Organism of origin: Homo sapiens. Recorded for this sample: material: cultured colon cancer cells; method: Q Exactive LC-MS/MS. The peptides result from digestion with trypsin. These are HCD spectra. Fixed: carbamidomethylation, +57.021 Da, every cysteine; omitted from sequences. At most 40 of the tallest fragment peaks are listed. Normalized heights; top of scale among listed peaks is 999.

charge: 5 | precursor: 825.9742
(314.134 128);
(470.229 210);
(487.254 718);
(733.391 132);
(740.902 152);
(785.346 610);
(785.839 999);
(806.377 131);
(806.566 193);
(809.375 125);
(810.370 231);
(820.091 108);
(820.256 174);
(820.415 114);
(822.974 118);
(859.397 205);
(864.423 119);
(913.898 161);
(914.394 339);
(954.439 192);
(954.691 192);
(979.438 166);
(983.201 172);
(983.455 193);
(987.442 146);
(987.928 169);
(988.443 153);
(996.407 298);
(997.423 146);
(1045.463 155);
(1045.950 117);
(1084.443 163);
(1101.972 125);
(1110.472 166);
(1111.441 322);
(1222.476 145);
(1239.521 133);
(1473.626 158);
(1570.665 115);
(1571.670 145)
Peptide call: TPNGPNIDKKEEDLEDKNNFGAEPPHQN[+0.9840]GECYPNEK [strong, 85%]
Calculated mass: 4124.8294 Da; Precursor error: +1.3 ppm; Bond coverage: 10 of 35; Organism: Homo sapiens; Observed mass: 4124.835 Da; Order not fixed by the main ion series: T1-D8, K9-K17, G21-E23, P25-H26, G29-Y32, P33-K36
Peak annotations:
| m/z | ion |
|---|---|
| 487.254 | y4 |
| 996.407 | y8 |
| 1111.441 | y9 |
| 1239.521 | y10 |
| 1473.626 | y12 |
| 1570.665 | y13 |
| 785.839 | y13++ |
| 914.394 | y16++ |
| 987.928 | y17++ |
| 1101.972 | y19++ |
| 809.375 | b8 |
| 470.229 | y4-NH3 |
| 1222.476 | y10-NH3 |
| 1571.670 | y13 isotope |